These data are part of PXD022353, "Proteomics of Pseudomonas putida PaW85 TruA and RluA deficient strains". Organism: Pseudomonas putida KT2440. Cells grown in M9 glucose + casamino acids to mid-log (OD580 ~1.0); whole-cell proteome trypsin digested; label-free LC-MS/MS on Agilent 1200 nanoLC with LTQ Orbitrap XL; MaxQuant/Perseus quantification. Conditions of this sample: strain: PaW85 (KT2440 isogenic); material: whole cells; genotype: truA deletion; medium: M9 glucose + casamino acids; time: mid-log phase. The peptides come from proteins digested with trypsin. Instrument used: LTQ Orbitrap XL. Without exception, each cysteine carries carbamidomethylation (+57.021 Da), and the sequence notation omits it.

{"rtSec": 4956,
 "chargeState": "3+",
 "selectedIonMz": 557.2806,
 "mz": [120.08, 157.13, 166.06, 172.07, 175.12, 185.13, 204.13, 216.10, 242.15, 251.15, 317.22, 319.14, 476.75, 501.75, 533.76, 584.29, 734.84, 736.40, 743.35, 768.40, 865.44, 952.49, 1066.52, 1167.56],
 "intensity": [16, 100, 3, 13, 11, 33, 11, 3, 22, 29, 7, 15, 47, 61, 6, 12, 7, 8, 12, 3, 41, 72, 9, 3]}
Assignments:
F immonium	120.08
a2	157.13
internal NG	172.07
y1	175.12
b2	185.13
internal TN	216.10
internal NGF	319.14
y8^2	476.75
y9^2	533.76
y10^2	584.29
y13-NH3^2	734.84
y13^2	743.35
y6	768.40
y8	952.49
y9	1066.52
y10	1167.56
Peptide candidates:
#1 ALNGFTNPSTNSYKR, 90%
Modified residues: none
Molecular formula: C72H112N22O24
Error: -1.2 ppm
Intensity explained: 66%
Bonds covered: 6 of 14
Stretches of unproven order: A1-L2, N3-F5, P8-S9, T10-K14